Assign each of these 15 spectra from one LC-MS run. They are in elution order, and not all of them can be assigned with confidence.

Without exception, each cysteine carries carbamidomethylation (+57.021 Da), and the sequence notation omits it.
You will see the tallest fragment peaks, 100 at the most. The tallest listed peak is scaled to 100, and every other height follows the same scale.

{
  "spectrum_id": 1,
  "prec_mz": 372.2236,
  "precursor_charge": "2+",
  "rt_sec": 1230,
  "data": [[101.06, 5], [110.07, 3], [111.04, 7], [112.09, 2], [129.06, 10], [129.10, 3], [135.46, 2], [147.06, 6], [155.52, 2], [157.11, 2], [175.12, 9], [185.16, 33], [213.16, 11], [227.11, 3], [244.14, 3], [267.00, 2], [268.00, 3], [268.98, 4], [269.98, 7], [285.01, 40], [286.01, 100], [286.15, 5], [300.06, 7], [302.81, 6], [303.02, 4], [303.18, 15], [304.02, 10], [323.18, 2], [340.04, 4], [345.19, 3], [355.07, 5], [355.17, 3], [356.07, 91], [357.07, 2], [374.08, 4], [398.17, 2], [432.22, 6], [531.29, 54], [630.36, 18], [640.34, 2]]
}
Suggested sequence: LVVTSS[-18.0106]R, 85%
Peak labels:
112.09	Imm-R-NH3
157.11	y1-H2O
175.12	y1
185.16	a2
213.16	b2
227.11	y2-NH3
244.14	y2
432.22	y4
531.29	y5
630.36	y6

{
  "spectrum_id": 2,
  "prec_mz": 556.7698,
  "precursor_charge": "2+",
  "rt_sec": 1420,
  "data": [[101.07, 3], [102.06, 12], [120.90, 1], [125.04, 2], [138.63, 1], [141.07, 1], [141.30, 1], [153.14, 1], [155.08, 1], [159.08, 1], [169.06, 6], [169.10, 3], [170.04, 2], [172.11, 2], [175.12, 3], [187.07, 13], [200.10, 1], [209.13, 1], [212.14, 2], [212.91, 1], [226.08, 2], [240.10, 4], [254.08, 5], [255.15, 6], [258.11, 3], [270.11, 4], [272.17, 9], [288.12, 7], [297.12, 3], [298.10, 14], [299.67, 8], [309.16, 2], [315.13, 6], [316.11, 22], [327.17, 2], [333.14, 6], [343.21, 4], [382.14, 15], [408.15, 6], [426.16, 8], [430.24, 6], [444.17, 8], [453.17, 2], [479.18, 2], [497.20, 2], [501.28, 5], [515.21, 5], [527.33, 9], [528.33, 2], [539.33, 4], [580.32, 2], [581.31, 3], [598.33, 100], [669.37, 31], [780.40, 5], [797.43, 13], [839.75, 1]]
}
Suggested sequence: [+27.9949]-TGEQAPASAPR, 75%; alternatively T[+27.9949]GEQAPASAPR, 5%
The fragments leave the site open.
Peak labels (top candidate):
101.07	Imm-Q
102.06	a1
159.08	a2
169.06	b2-H2O
169.10	int(AP)
172.11	int(QA-CO)
175.12	y1
187.07	b2
200.10	int(QA)
240.10	int(EQ-H2O)
255.15	y2-NH3
258.11	int(EQ)
272.17	y2
288.12	a3
297.12	int(GEQ-H2O)
298.10	b3-H2O
299.67	y6++
315.13	int(GEQ)
316.11	b3
327.17	int(APAS)
343.21	y3
426.16	b4-H2O
430.24	y4
444.17	b4
497.20	b5-H2O
501.28	y5
515.21	b5
580.32	y6-H2O
581.31	y6-NH3
598.33	y6
669.37	y7
780.40	y8-NH3
797.43	y8

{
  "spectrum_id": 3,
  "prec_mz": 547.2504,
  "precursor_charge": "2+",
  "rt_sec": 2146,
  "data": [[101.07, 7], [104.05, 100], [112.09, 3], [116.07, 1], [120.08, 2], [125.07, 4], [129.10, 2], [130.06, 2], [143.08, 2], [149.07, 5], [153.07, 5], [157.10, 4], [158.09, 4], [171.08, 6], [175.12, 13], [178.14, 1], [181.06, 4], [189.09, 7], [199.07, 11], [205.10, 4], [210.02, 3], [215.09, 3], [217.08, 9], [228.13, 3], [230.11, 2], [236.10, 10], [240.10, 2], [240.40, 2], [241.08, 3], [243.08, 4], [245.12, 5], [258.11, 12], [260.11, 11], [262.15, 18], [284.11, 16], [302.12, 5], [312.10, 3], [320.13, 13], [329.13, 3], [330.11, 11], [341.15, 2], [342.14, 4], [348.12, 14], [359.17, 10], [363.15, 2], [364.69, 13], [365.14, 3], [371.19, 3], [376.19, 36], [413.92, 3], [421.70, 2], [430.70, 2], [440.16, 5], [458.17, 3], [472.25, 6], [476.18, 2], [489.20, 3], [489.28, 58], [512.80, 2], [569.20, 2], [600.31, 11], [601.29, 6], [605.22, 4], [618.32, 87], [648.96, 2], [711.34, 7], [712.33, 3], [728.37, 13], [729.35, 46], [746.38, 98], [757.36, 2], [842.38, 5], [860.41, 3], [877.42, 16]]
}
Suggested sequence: [+27.9949]-STMQELNSR, 90%
Peak labels:
101.07	Imm-Q
104.05	Imm-M
112.09	Imm-R-NH3
158.09	y1-NH3
175.12	y1
189.09	a2
199.07	b2-H2O
217.08	b2
228.13	int(LN)
230.11	int(QE-CO)
240.10	int(QE-H2O)
245.12	y2-NH3
258.11	int(QE)
260.11	int(MQ)
262.15	y2
320.13	a3
330.11	b3-H2O
348.12	b3
359.17	y3-NH3
364.69	y6-H2O++
371.19	int(QEL)
376.19	y3
430.70	y7-NH3++
458.17	b4-H2O
472.25	y4-NH3
476.18	b4
489.28	y4
600.31	y5-H2O
601.29	y5-NH3
605.22	b5
618.32	y5
728.37	y6-H2O
729.35	y6-NH3
746.38	y6
877.42	y7

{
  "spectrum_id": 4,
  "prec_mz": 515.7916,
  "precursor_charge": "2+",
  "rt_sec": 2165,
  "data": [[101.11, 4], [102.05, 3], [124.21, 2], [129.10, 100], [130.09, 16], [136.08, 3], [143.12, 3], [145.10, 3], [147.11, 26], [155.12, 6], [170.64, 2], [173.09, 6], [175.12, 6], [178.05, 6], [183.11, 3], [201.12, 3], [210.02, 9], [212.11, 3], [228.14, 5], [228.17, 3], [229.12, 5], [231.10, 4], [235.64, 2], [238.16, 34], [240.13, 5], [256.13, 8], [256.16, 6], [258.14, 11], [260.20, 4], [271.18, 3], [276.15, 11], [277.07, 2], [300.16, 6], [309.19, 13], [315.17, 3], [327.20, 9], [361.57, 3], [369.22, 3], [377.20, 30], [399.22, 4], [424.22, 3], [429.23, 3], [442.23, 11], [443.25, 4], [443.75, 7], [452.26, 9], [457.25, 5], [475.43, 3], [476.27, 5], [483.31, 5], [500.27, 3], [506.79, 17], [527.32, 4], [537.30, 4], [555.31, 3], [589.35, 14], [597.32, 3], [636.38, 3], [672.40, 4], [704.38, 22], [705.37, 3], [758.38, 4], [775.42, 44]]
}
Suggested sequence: [+27.9949]-KVAVEELSK, 20%; alternatively K[+27.9949]VAVEELSK, 20%
The fragments leave the site open.
Peak labels (top candidate):
101.11	Imm-K
102.05	Imm-E
129.10	a1
130.09	y1-NH3
147.11	y1
183.11	int(LS-H2O)
201.12	int(LS)
228.17	a2
229.12	int(VE)
238.16	b2-H2O
256.16	b2
300.16	int(AVE)
309.19	b3-H2O
327.20	b3
399.22	b7++
429.23	y8-NH3++
476.27	y4
506.79	p-H2O++
527.32	a5
537.30	b5-H2O
555.31	b5
704.38	y6
775.42	y7

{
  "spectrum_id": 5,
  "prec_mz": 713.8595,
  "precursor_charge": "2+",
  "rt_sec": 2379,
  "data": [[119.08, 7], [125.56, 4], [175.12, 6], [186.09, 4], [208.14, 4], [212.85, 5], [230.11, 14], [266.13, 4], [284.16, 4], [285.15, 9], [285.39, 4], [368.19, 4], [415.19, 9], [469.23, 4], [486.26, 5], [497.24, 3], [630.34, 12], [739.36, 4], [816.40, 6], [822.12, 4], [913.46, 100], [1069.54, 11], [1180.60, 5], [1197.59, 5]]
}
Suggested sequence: TQQGVPGQ[+0.9840]PMNLR, 95%
Peak labels:
175.12	y1
186.09	int(QG)
230.11	b2
285.15	int(QGV)
415.19	b4
497.24	b5-NH3
630.34	y5
816.40	y7
913.46	y8
1069.54	y10
1197.59	y11

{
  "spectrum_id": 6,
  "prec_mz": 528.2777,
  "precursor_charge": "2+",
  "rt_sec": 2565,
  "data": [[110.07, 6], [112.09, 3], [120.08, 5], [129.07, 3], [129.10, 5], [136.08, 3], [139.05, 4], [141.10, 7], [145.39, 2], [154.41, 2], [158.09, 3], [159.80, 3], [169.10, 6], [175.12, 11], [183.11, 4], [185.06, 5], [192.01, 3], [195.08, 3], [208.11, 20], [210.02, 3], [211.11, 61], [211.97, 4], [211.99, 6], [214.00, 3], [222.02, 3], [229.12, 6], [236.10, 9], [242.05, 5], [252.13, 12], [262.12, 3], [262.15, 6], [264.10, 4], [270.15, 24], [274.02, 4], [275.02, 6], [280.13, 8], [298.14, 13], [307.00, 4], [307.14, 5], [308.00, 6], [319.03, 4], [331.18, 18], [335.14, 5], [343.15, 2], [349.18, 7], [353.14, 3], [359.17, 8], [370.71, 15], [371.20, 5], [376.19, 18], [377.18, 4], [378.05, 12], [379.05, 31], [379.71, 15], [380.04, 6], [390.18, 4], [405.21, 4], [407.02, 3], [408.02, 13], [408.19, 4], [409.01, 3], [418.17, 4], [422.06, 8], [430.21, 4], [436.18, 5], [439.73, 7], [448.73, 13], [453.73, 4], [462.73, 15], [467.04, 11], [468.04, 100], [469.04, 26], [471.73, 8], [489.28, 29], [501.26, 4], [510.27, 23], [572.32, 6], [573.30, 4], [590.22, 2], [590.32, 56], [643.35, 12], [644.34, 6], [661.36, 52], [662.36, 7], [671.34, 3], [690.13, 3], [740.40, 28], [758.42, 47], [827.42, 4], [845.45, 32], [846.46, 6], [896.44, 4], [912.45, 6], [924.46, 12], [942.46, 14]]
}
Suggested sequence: LN[-17.0265]SPATLNSR, 75%
Peak labels:
112.09	Imm-R-NH3
141.10	int(PA-CO)
158.09	y1-NH3
169.10	int(PA)
175.12	y1
183.11	a2
185.06	int(N[-17.0265]S)
211.11	b2
262.15	y2
270.15	a3
280.13	b3-H2O
298.14	b3
359.17	y3-NH3
370.71	y7-H2O++
371.20	y7-NH3++
376.19	y3
377.18	b4-H2O
379.71	y7++
462.73	y9-H2O++
471.73	y9++
489.28	y4
572.32	y5-H2O
573.30	y5-NH3
590.32	y5
643.35	y6-H2O
644.34	y6-NH3
661.36	y6
662.36	b7-H2O
740.40	y7-H2O
758.42	y7
827.42	y8-H2O
845.45	y8
924.46	y9-H2O
942.46	y9

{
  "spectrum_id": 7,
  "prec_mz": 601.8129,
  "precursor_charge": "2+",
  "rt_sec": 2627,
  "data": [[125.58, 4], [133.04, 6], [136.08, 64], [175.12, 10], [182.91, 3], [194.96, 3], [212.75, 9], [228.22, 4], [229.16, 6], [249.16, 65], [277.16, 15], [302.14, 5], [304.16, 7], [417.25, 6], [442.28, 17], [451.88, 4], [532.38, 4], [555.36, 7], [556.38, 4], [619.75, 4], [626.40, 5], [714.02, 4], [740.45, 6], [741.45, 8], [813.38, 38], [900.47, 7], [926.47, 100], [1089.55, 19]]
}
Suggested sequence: LYLN[-17.0265]GNQIER, 30%; alternatively LYLNGN[-17.0265]QIER, 30%; alternatively LYLNGNQ[-17.0265]IER, 15%
The fragments leave the site open.
Peak labels (top candidate):
136.08	Imm-Y
175.12	y1
249.16	a2
277.16	b2
304.16	y2
417.25	y3
813.38	y7
926.47	y8

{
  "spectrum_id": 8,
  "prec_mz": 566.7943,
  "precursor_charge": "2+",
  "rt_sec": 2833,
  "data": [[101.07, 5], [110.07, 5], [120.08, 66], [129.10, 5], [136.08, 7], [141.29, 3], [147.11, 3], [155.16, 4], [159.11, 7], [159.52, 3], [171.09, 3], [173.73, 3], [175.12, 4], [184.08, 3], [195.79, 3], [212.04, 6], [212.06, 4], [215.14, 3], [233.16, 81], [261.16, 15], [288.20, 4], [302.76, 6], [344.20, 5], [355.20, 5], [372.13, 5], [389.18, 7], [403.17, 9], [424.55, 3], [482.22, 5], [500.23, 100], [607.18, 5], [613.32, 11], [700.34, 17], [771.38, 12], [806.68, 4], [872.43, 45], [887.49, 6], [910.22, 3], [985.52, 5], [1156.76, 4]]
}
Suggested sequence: unidentified

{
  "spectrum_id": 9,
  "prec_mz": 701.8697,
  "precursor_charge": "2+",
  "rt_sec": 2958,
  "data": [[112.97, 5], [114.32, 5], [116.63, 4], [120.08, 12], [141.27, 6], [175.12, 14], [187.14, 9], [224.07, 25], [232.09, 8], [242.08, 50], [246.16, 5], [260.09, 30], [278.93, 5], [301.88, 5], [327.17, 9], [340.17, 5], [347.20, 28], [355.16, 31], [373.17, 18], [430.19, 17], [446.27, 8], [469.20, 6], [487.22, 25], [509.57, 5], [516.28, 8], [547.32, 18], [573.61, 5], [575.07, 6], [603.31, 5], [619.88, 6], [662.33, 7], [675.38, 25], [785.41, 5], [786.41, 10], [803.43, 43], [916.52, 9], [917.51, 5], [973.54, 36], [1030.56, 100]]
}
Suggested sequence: [+27.9949]-GSSLGGLQQTVTAR, 90%
Peak labels:
175.12	y1
232.09	a3
242.08	b3-H2O
246.16	y2
260.09	b3
347.20	y3
355.16	b4-H2O
373.17	b4
430.19	b5
446.27	y4
469.20	b6-H2O
487.22	b6
547.32	y5
675.38	y6
785.41	y7-H2O
786.41	y7-NH3
803.43	y7
916.52	y8
973.54	y9
1030.56	y10

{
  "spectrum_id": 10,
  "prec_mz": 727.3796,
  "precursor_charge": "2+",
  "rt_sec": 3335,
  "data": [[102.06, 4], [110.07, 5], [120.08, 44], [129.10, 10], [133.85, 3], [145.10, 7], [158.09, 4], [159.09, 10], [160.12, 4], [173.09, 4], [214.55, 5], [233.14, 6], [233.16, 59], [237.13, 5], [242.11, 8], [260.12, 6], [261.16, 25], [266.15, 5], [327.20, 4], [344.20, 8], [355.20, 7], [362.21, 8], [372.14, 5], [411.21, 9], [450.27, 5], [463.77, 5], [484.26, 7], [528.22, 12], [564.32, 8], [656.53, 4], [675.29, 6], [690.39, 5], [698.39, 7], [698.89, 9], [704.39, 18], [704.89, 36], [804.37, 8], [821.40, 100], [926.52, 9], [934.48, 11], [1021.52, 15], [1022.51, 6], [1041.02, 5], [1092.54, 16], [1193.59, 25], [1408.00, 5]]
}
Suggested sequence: FITASLPCNK[+27.9949]FK, 90%
Peak labels:
120.08	Imm-F
129.10	y1-H2O
145.10	int(TA-CO)
173.09	int(TA)
233.16	a2
242.11	int(TAS-H2O)
260.12	int(TAS)
261.16	b2
344.20	b3-H2O
362.21	b3
372.14	int(PCN)
411.21	y6++
450.27	y3
528.22	int(PCNK[+27.9949])
564.32	y4
675.29	int(PCNK[+27.9949]F)
804.37	y6-NH3
821.40	y6
934.48	y7
1021.52	y8
1092.54	y9
1193.59	y10

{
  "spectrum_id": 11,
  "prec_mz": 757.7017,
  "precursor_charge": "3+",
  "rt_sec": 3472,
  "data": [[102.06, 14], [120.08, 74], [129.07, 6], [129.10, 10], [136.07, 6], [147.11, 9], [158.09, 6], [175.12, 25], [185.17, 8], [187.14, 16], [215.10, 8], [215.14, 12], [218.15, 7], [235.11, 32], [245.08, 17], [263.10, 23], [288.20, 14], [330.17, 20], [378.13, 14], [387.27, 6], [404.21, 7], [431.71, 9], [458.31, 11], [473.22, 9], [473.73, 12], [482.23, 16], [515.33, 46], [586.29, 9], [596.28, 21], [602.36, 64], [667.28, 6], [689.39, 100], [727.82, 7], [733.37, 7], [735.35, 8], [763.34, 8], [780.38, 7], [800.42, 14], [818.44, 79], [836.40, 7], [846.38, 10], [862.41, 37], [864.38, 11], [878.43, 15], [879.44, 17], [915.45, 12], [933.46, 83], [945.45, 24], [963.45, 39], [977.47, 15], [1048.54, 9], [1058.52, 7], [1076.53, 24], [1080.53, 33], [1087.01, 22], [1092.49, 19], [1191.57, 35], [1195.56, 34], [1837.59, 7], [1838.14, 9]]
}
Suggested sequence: VN[+0.9840]SQRFETIDFDESSGAVLR, 98%
Peak labels:
102.06	Imm-E
120.08	Imm-F
129.07	int(GA)
158.09	y1-NH3
175.12	y1
187.14	int(TI-CO)
215.10	b2
215.14	int(TI)
235.11	int(DF-CO)
245.08	int(DE)
263.10	int(DF)
288.20	y2
330.17	int(TID)
378.13	int(DFD)
387.27	y3
431.71	b7++
458.31	y4
473.22	b8-H2O++
482.23	b8++
515.33	y5
586.29	b5
596.28	b10++
602.36	y6
689.39	y7
733.37	b6
800.42	y8-H2O
818.44	y8
862.41	b7
915.45	y9-H2O
933.46	y9
945.45	b8-H2O
963.45	b8
1048.54	a9
1058.52	b9-H2O
1076.53	b9
1080.53	y10
1191.57	b10
1195.56	y11

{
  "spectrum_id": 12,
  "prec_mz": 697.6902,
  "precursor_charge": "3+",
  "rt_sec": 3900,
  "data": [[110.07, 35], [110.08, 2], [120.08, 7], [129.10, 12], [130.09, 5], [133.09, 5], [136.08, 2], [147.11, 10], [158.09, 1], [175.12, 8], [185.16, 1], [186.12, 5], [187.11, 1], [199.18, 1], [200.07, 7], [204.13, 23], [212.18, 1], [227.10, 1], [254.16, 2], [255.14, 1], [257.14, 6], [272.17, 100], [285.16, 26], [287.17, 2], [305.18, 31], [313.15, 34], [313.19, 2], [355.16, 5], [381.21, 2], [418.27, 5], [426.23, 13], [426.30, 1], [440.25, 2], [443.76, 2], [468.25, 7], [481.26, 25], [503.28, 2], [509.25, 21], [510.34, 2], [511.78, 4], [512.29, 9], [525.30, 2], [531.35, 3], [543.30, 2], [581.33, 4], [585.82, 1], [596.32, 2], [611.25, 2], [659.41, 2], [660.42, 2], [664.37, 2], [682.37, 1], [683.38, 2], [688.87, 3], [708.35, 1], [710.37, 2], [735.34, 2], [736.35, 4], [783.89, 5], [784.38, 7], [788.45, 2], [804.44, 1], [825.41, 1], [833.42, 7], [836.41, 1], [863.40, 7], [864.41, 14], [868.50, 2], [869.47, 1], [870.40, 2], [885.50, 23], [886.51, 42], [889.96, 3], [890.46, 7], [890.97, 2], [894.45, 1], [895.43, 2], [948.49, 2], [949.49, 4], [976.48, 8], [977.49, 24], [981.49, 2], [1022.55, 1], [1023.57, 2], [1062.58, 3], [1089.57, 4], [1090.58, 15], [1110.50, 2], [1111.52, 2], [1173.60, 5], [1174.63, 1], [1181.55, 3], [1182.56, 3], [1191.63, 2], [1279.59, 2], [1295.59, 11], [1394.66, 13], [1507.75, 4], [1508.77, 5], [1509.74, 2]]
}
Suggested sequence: [+27.9949]-GNLLVNAESGLLSHDRDPR, 40%
Peak labels:
110.07	Imm-H
158.09	y1-NH3
175.12	y1
200.07	b2
254.16	y2-H2O
255.14	y2-NH3
272.17	y2
285.16	a3
313.15	b3
426.23	b4
525.30	b5
543.30	y4
783.89	y14++
784.38	y14++ 13C
833.42	y15++
864.41	y7-H2O
889.96	y16++
977.49	y8-H2O
1090.58	y9-H2O
1191.63	b12-H2O

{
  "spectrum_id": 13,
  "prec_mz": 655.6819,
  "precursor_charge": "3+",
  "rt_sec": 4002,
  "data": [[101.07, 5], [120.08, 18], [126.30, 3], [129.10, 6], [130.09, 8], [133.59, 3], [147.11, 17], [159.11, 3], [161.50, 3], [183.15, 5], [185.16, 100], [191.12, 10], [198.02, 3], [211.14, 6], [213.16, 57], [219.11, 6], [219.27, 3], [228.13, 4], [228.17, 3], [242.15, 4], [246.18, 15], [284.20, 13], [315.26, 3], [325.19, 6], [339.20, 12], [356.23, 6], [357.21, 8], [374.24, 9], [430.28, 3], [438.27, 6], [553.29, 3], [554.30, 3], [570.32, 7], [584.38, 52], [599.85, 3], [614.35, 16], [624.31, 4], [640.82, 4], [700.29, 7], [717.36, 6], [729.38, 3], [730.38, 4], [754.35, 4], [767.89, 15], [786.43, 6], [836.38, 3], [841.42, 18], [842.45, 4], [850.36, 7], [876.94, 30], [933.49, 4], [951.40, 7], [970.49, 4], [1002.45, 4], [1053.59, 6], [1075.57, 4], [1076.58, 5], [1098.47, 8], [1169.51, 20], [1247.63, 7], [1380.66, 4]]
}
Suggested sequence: VLAFTSVGDGPLSDPIQVK, carrying a sodium ion in place of a proton (+21.982 Da) at an undetermined site, 90%
Peak labels:
101.07	Imm-Q
120.08	Imm-F
129.10	y1-H2O
130.09	y1-NH3
147.11	y1
183.15	int(PL-CO)
185.16	a2
191.12	int(AF-CO)
211.14	int(PL)
213.16	b2
219.11	int(AF)
228.13	int(QV)
228.17	y2-H2O
242.15	int(IQ)
246.18	y2
284.20	b3
339.20	int(PIQ)
356.23	y3-H2O
357.21	y3-NH3
374.24	y3
438.27	int(PIQV)
584.38	y5
624.31	y12++
717.36	y14++
767.89	y15++
786.43	y7
841.42	y16++
876.94	y17++
933.49	y18++
1053.59	y10
1247.63	y12

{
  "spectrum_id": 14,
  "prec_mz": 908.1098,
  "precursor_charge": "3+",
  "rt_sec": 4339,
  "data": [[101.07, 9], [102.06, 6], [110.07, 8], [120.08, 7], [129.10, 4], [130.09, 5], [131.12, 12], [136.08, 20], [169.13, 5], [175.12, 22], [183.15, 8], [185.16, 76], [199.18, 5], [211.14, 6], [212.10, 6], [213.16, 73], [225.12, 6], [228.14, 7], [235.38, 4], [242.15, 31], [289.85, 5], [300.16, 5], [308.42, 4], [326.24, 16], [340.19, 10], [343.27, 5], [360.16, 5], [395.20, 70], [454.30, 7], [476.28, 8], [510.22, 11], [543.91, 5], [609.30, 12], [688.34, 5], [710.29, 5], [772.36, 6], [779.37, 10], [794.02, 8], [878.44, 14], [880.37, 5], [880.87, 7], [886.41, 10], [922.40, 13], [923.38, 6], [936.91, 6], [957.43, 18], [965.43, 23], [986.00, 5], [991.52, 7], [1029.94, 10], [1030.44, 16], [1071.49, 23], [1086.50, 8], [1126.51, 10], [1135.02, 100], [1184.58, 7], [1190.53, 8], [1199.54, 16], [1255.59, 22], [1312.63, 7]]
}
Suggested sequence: VILQPLEGIMGSDYINANYVDGYR with a sodium ion in place of a proton (+21.982 Da) (unlocalised), 90%
Peak labels:
101.07	Imm-Q
102.06	Imm-E
136.08	Imm-Y
175.12	y1
183.15	int(PL-CO)
185.16	a2
211.14	int(PL)
213.16	b2
228.14	int(IN)
242.15	int(LQ)
300.16	int(LEG)
326.24	b3
340.19	int(PLE)
395.20	y3
454.30	b4
510.22	y4
609.30	y5
772.36	y6
880.37	y15++
880.87	y15++ 13C
886.41	y7
936.91	y16++
957.43	y8
965.43	y17++
1029.94	y18++
1030.44	y18++ 13C
1071.49	y9
1086.50	y19++
1126.51	y20-NH3++
1135.02	y20++
1184.58	y10
1190.53	y21-NH3++
1255.59	y22++

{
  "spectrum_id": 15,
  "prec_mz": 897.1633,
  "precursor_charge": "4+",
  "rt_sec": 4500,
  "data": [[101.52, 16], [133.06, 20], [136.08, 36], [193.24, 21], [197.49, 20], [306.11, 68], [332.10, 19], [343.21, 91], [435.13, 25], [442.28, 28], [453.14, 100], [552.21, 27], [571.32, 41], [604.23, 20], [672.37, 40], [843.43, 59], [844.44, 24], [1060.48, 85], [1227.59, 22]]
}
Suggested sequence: [+27.9949]-NYM[+15.9949]VQTEDQYSFIHEALLEAVGCGNTEVPAR, 40%
Peak labels:
136.08	Imm-Y
306.11	b2
332.10	int(CGN)
343.21	y3
435.13	b3-H2O
442.28	y4
453.14	b3
552.21	b4
571.32	y5
672.37	y6
843.43	y8
1060.48	y10

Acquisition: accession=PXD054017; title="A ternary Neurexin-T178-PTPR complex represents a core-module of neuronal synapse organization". Organisms in this study: Mus musculus and Rattus norvegicus. Recorded for this sample: genotype: T178B knockdown (shRNA); treatment: affinity purification with anti-PTPRS; method: Q Exactive HF-X, HCD top25. Peptides were generated by digestion with trypsin.